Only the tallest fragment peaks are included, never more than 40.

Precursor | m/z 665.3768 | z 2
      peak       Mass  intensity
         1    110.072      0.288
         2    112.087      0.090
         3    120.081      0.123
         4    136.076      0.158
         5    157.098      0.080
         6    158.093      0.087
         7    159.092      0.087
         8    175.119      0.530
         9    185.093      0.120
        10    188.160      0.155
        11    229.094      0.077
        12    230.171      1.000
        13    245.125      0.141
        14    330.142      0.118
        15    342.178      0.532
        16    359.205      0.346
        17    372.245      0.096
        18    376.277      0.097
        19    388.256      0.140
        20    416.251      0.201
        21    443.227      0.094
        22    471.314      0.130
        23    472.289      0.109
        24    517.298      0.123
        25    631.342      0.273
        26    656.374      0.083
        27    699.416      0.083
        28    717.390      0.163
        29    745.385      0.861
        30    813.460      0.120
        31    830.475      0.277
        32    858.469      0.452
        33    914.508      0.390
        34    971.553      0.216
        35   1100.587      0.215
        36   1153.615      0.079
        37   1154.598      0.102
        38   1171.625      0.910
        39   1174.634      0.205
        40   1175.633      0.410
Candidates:
1. (+229.16)-WTNNLLPSR (99%)
PTMs: a TMT 6/10/11-plex tag on the N-terminus | Bonds covered: 7 of 8 | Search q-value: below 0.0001 | Measured neutral mass: 1328.739 Da
Peak identities:
* 175.119 = y1
* 359.205 = y3
* 472.289 = y4
* 699.416 = y6
* 813.460 = y7
* 914.508 = y8
* 416.251 = b1
* 517.298 = b2
* 631.342 = b3
* 745.385 = b4
* 858.469 = b5
* 971.553 = b6
* 158.093 = y1-NH3
* 245.125 = y2-NH3
* 342.178 = y3-NH3
* 388.256 = a1
* 717.390 = a4
* 830.475 = a5
* 656.374 = precursor-H2O^2
* 157.098 = int PS-CO
* 185.093 = int PS
* 229.094 = int NN
* 330.142 = int TNN
* 443.227 = int TNNL
* 112.087 = imm. R-NH3
* 159.092 = imm. W
* 230.171 = whole tag

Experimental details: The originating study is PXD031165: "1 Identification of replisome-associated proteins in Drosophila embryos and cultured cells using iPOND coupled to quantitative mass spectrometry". Sampled organism(s): Drosophila melanogaster. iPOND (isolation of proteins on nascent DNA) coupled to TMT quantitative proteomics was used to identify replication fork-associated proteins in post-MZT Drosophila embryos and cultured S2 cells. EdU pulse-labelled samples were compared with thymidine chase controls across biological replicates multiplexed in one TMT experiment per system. Proteolysis: trypsin. The fragments were produced by HCD.